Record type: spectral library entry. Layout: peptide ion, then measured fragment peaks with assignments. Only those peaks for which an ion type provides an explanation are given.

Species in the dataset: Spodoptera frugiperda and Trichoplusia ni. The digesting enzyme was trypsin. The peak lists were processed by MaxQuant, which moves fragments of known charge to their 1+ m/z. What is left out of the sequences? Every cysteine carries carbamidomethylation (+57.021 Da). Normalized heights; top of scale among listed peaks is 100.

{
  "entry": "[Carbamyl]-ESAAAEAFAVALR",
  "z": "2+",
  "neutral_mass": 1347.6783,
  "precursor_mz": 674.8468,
  "productMz": [120.080, 173.056, 242.078, 260.088, 313.116, 331.125, 359.240, 402.164, 529.346, 747.452, 876.500, 947.536, 1018.566],
  "abundance": [10, 14, 13, 12, 42, 42, 14, 33, 27, 38, 65, 100, 51],
  "ion": ["imm F", "b1", "b2-H2O", "b2", "b3-H2O", "b3", "y3", "b4", "y5", "y7", "y8", "y9", "y10"]
}
ID confidence: 90%

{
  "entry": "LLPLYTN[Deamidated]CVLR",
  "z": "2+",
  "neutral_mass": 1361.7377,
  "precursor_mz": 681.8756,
  "productMz": [136.076, 175.119, 183.149, 199.180, 211.144, 227.176, 324.228, 547.305, 568.791, 662.327, 763.377, 926.438, 1039.517, 1136.583],
  "abundance": [5, 5, 37, 15, 28, 3, 3, 9, 20, 10, 32, 100, 32, 35],
  "ion": ["imm Y", "y1", "int. LP-CO", "a2", "int. LP", "b2", "b3", "y4", "y9^2", "y5", "y6", "y7", "y8", "y9"]
}
ID confidence: 99%